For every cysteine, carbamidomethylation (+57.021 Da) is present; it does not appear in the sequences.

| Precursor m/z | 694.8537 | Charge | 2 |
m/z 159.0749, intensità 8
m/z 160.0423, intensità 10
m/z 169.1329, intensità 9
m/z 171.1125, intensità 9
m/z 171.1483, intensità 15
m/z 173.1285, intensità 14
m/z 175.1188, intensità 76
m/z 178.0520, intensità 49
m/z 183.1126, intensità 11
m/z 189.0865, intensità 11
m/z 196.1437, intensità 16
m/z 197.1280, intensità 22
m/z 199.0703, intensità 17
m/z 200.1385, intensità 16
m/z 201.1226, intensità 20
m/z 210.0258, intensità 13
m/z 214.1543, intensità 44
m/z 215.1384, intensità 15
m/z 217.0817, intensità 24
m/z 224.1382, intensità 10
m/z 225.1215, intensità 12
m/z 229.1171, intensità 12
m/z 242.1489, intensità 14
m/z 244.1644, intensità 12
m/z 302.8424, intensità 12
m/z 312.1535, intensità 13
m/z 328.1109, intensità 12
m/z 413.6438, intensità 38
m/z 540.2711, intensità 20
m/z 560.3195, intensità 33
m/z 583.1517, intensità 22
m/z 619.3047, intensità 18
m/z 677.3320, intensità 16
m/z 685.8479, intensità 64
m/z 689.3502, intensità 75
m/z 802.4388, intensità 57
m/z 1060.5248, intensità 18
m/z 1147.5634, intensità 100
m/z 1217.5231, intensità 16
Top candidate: QLSEELESLNAR (very high)
Modifications: none | Formula: C57H97N17O23 | Calculated monoisotopic mass: 1387.6943 Da | Mass error: -1.1 ppm | Explained intensity: 63% | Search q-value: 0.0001 | From protein: Filamin A-interacting protein 1-like (Filip1l, Q6P6L0) | Protein positions: 455-466 | Measured neutral mass: 1387.693 Da | Stretches of unproven order: Q1-L2, S8-A11
Peaks accounted for: [(173.1285, "internal LS-CO"), (175.1188, "y1"), (183.1126, "internal LS-H2O"), (189.0865, "internal SE-CO"), (199.0703, "internal SE-H2O"), (201.1226, "internal LS"), (214.1543, "a2"), (217.0817, "internal SE"), (224.1382, "b2-H2O"), (225.1215, "b2-NH3"), (242.1489, "b2"), (312.1535, "b3-NH3"), (560.3195, "y5"), (685.8479, "p-H2O(2+)"), (689.3502, "y6"), (802.4388, "y7"), (1060.5248, "y9"), (1147.5634, "y10")]

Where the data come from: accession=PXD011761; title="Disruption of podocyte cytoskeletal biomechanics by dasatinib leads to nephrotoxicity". The sample was prepared from Mus musculus. Sample details: strain: conditionally immortalized mouse podocyte line; material: differentiated podocytes (cultured cells); treatment: dasatinib; dose: 2 µM; time: 1 h treatment; extract: phosphotyrosine immunoprecipitation, in-gel trypsin digest. Proteolysis: trypsin. Mass spectrometer used: Q Exactive.